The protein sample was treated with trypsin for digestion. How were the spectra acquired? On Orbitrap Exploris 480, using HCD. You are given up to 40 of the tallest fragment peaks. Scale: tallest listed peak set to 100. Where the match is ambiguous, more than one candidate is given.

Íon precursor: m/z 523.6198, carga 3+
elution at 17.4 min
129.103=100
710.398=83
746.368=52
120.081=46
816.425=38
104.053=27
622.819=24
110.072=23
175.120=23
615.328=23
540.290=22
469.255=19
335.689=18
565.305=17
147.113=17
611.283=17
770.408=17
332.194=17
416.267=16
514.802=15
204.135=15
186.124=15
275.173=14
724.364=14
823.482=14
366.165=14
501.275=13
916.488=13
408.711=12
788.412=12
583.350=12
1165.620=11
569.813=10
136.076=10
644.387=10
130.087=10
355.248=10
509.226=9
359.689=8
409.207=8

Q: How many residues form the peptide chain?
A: Length: 16 residues.

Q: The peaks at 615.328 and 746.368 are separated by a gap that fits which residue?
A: They sit 131.040 apart, and that matches methionine (M) (residue mass 131.040).

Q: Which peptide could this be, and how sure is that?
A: FGAKPNMIGLAHGAGK (0.99)

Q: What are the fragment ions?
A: 147.11 [y1], 204.14 [y2], 275.17 [y3], 332.19 [y4], 469.26 [y5], 540.29 [y6], 710.40 [y8], 823.48 [y9], 1165.62 [y12], 615.33 [b6], 746.37 [b7], 129.10 [y1-H2O], 130.09 [y1-NH3], 186.12 [y2-H2O], 104.05 [M immonium], 110.07 [H immonium], 120.08 [F immonium]